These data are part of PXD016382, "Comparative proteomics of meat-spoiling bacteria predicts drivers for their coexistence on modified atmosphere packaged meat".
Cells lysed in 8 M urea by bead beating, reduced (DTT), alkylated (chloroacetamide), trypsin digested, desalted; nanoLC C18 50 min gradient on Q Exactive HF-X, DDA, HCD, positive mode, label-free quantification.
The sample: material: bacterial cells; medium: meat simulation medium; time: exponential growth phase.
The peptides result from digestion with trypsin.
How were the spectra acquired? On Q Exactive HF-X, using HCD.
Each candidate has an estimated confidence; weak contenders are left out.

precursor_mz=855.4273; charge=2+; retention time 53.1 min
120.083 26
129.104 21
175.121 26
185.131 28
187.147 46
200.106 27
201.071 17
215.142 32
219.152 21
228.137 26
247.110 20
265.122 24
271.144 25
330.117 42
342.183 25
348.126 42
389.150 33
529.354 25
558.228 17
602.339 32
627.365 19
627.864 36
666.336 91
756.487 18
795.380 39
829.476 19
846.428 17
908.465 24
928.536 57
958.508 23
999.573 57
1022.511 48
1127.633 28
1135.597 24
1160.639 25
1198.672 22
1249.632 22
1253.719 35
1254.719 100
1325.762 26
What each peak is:
| m/z | ion |
|---|---|
| 666.336 | y5 |
| 795.380 | y6 |
| 908.465 | y7 |
| 1022.511 | y8 |
| 1135.597 | y9 |
| 1249.632 | y10 |
| 348.126 | b3 |
| 129.104 | y1-H2O |
| 602.339 | y5-CH4SO |
| 958.508 | y8-CH4SO |
| 201.071 | b2-H2O |
| 330.117 | b3-H2O |
| 558.228 | b5-NH3 |
| 846.428 | p-H2O 2+ |
| 342.183 | int NLN |
| 120.083 | imm F |
Ranked matches:
* MSELNLNIEPM[Oxidation]QFK [firm]
Modified residues: oxidation on M11; Precursor mass error: +13.8 ppm; Explained intensity: 40%; Bonds covered: 7 of 13; Observed mass: 1708.840 Da